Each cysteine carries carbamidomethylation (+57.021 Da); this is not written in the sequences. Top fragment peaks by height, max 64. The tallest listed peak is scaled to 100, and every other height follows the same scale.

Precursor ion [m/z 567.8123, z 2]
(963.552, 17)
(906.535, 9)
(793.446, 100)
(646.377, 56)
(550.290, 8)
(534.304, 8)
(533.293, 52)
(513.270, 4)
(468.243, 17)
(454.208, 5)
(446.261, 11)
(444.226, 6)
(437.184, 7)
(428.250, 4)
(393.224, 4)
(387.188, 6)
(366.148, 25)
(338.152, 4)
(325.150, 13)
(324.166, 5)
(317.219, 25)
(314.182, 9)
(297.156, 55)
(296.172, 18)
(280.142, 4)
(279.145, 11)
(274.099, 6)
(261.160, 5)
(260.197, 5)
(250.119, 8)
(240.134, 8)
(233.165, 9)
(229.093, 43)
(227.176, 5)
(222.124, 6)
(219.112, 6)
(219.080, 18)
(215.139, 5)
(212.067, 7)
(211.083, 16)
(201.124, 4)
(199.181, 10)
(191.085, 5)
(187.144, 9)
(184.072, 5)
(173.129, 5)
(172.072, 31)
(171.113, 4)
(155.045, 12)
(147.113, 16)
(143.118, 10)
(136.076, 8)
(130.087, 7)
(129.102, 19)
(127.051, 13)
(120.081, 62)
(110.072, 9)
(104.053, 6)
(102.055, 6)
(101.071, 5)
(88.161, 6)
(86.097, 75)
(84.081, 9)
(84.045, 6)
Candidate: GNGLFLSEGLK
Match confidence: 99%
PTMs: none; Chemical formula: C51H83N13O16; Error: +1.7 ppm; Share of listed intensity explained: 67%; Bond coverage: 9 of 10; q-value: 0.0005; Protein: Alpha-1-antitrypsin (SERPINA1, P01009); Protein positions: 139-149; Measured neutral mass: 1133.610 Da; Termini: one end was not made by the enzyme; Residues whose order the peaks leave open: G1-N2
Peak labels: y7 (793.446), imm(L/I) (86.097), imm(F) (120.081), y6 (646.377), y5 (533.293), b3 (229.093), b2 (172.072), y3 (317.219), y1-H2O (129.102), y9 (963.552), b3-H2O (211.083), y1 (147.113), b4-NH3 (325.150), b2-NH3 (155.045), y4 (446.261), internal-GL-CO (143.118), imm(K-NH3) (84.081), internal-LF-CO (233.165), y8 (906.535), b3-NH3 (212.067), y1-NH3 (130.087), internal-LSEG (387.188), imm(E-H2O) (84.045), imm(E) (102.055), internal-LF (261.160), b4-H2O (324.166), y2 (260.197), internal-LS-CO (173.129), internal-LS (201.124), internal-GL (171.113), y4-H2O (428.250)

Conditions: This sample is of Homo sapiens origin. Sample details: material: healthy skin; clinical group: healthy volunteer. Digestion enzyme: trypsin. MS instrument: Q Exactive | fragmentation: HCD.